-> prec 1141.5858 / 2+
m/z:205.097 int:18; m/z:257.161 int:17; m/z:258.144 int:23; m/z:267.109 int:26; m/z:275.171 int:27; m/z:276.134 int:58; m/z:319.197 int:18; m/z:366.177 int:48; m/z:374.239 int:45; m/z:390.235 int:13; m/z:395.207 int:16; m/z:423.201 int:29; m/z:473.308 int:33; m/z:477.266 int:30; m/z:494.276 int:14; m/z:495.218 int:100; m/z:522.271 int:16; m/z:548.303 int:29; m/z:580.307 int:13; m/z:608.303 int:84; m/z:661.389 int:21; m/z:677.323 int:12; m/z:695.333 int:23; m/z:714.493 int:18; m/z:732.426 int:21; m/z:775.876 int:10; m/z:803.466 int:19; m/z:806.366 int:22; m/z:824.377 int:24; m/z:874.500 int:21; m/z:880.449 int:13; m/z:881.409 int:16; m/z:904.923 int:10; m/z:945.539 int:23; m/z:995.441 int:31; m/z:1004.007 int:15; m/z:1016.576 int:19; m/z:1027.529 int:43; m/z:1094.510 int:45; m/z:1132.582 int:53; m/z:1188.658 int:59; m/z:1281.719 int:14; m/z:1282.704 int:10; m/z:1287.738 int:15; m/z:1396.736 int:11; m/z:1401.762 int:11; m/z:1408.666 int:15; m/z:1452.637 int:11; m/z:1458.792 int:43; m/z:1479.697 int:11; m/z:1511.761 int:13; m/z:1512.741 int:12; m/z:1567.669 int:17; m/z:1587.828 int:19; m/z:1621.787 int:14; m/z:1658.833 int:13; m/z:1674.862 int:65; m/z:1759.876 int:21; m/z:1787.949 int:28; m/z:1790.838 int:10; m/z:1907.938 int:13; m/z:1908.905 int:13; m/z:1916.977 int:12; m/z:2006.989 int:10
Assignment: VEHEISEGNVATAAAAALASAATK
Estimated confidence: secure
Chemical formula: C96H160N28O36 | Matched intensity: 67% | Protein: SWI/SNF complex subunit SMARCC1 (Smarcc1, P97496) | Precursor neutral mass: 2281.157 Da | Stretches of unproven order: V1-E2, A11-T12, A22-K24
Identified fragments: {"495.218": "b4", "608.303": "b5", "1674.862": "y19", "1188.658": "y14", "1132.582": "precursor-H2O^2", "366.177": "b3", "1094.510": "b10", "1458.792": "y17", "1027.529": "y22^2", "995.441": "b9", "477.266": "y5", "548.303": "y6", "1787.949": "y20", "267.109": "EH internal", "824.377": "b7", "695.333": "b6", "945.539": "y11", "806.366": "b7-H2O", "661.389": "y7", "732.426": "y8", "874.500": "y10", "1016.576": "y12", "803.466": "y9", "1587.828": "y18", "319.197": "y3", "881.409": "b8", "1287.738": "y15", "1408.666": "b14", "1621.787": "b17", "580.307": "a5", "390.235": "y4", "1916.977": "y21", "677.323": "b6-H2O", "1401.762": "y16", "1479.697": "b15", "775.876": "b16^2"}
Likely interfering peptide: GFAFVTFDDHDTVDKIVVQK/2 at m/z 1141.08, with b2 205.097, y2 275.171, b3 276.134, y3 374.239, b4 423.201, y4 473.308, b5 522.271, y11 1281.719, y12 1396.736, b13 1452.637, y13 1511.761, b14 1567.669, y14 1658.833, y15 1759.876, b18 2006.989

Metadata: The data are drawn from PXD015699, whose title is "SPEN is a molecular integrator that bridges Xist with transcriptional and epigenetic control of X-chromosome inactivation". The material is from Mus musculus. Recorded for this sample: material: nuclear extract; extract: GFP-trap immunoprecipitate. The proteins were cleaved with trypsin. The instrument was Q Exactive HF-X, and the fragmentation method was HCD.